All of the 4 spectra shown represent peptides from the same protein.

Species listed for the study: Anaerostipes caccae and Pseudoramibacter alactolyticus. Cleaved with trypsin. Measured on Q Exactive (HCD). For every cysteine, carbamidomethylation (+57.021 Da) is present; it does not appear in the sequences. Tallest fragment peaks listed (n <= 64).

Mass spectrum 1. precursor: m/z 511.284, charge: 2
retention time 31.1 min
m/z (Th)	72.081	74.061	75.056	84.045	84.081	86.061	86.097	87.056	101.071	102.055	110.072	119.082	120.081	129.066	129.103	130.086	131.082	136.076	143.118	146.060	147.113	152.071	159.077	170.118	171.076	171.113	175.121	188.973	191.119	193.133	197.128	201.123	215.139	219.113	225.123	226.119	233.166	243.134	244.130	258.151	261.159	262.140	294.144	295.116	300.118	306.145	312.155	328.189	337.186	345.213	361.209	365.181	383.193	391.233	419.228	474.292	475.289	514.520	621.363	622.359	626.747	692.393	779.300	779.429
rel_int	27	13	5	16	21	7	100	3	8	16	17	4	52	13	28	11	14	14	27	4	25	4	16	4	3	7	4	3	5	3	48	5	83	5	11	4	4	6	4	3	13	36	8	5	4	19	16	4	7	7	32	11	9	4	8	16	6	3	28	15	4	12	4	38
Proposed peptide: EISAFIVDK
Confidence: 99%
Explained peaks: 147.113 -> y1; 262.140 -> y2; 361.209 -> y3; 474.292 -> y4; 621.363 -> y5; 692.393 -> y6; 779.429 -> y7; 243.134 -> b2; 129.103 -> y1-18; 130.086 -> y1-17; 244.130 -> y2-18; 225.123 -> b2-18; 312.155 -> b3-18; 383.193 -> b4-18; 102.055 -> a1; 215.139 -> a2; 131.082 -> internal SA-28; 159.077 -> internal SA; 191.119 -> internal AF-28; 201.123 -> internal IS; 219.113 -> internal AF; 233.166 -> internal FI-28; 261.159 -> internal FI; 306.145 -> internal SAF; 328.189 -> internal IVD; 419.228 -> internal ISAF; 72.081 -> immonium V; 84.045 -> immonium E-18; 84.081 -> immonium K-17; 86.097 -> immonium L/I; 120.081 -> immonium F

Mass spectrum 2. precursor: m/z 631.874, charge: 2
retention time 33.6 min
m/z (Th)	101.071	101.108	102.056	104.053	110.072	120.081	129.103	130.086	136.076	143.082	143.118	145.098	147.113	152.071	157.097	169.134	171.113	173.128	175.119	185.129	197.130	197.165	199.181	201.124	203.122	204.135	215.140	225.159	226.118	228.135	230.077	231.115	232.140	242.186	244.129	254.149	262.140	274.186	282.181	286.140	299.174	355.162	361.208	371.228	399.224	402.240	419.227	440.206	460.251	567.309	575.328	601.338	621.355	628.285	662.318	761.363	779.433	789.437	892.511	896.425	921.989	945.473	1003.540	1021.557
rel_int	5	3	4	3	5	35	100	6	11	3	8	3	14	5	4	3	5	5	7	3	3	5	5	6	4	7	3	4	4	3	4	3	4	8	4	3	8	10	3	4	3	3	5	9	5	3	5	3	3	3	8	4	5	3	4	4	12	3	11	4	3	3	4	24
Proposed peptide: LKEISAFIVDK
Confidence: 99%
Explained peaks: 147.113 -> y1; 262.140 -> y2; 361.208 -> y3; 621.355 -> y5; 779.433 -> y7; 892.511 -> y8; 1021.557 -> y9; 575.328 -> y10^2; 242.186 -> b2; 371.228 -> b3; 129.103 -> y1-18; 130.086 -> y1-17; 244.129 -> y2-18; 1003.540 -> y9-18; 225.159 -> b2-17; 419.227 -> internal ISAF; 101.108 -> immonium K; 102.056 -> immonium E; 120.081 -> immonium F

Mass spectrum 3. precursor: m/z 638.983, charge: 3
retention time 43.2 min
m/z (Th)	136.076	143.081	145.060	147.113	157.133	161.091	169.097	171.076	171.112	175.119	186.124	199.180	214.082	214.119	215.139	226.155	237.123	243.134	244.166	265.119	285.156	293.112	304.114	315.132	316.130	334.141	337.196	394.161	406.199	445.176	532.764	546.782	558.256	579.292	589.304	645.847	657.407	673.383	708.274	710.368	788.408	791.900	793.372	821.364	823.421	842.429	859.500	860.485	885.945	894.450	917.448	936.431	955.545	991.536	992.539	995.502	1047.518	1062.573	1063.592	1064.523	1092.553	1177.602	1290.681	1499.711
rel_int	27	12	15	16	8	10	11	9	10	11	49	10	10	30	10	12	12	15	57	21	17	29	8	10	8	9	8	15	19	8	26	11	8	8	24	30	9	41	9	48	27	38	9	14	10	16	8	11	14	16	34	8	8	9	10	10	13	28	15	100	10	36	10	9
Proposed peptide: GSSTYELIFEDCRIPK
Confidence: 99%
Explained peaks: 147.113 -> y1; 244.166 -> y2; 673.383 -> y5; 337.196 -> y5^2; 788.408 -> y6; 917.448 -> y7; 1064.523 -> y8; 532.764 -> y8^2; 1177.602 -> y9; 589.304 -> y9^2; 1290.681 -> y10; 645.847 -> y10^2; 710.368 -> y11^2; 791.900 -> y12^2; 842.429 -> y13^2; 885.945 -> y14^2; 145.060 -> b2; 226.155 -> y2-18; 214.082 -> b3-18; 315.132 -> b4-18; 215.139 -> internal EL-28; 237.123 -> internal TY-28; 243.134 -> internal EL; 265.119 -> internal TY; 293.112 -> internal YE; 394.161 -> internal TYE; 406.199 -> internal YEL; 136.076 -> immonium Y

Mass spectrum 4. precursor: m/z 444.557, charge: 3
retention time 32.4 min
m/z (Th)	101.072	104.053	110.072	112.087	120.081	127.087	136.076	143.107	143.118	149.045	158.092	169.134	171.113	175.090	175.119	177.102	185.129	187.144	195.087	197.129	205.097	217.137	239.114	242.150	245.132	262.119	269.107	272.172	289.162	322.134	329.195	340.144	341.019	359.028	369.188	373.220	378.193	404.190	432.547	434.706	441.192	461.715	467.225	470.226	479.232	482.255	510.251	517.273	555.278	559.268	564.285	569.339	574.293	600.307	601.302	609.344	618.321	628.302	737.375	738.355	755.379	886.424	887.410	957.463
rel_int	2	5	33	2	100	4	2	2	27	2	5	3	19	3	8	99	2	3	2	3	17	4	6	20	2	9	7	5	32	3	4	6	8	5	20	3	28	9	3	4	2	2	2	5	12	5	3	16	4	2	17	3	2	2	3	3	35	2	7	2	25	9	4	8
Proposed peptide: GFGIAMHTLDGGR
Confidence: 99%
Explained peaks: 175.119 -> y1; 289.162 -> y3; 404.190 -> y4; 517.273 -> y5; 618.321 -> y6; 755.379 -> y7; 378.193 -> y7^2; 886.424 -> y8; 957.463 -> y9; 479.232 -> y9^2; 564.285 -> y11^2; 205.097 -> b2; 262.119 -> b3; 158.092 -> y1-17; 600.307 -> y6-18; 737.375 -> y7-18; 738.355 -> y7-17; 369.188 -> y7-18^2; 434.706 -> y8-18^2; 470.226 -> y9-18^2; 555.278 -> y11-18^2; 559.268 -> b6-18; 177.102 -> a2; 143.118 -> internal GI-28; 171.113 -> internal GI; 185.129 -> internal IA; 239.114 -> internal HT; 242.150 -> internal GIA; 269.107 -> internal MH; 340.144 -> internal AMH; 441.192 -> internal AMHT; 467.225 -> internal HTLD; 104.053 -> immonium M; 110.072 -> immonium H; 112.087 -> immonium R-17; 120.081 -> immonium F

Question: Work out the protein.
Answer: Acyl-CoA dehydrogenase, C-terminal domain protein (ANACAC_00253, B0M9N1, Anaerostipes caccae).

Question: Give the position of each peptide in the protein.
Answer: LKEISAFIVDK (182-192), EISAFIVDK (184-192), GSSTYELIFEDCRIPK (210-225), GFGIAMHTLDGGR (235-247).

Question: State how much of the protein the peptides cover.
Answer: The coverage comes to 40 of 383 residues, or 10%.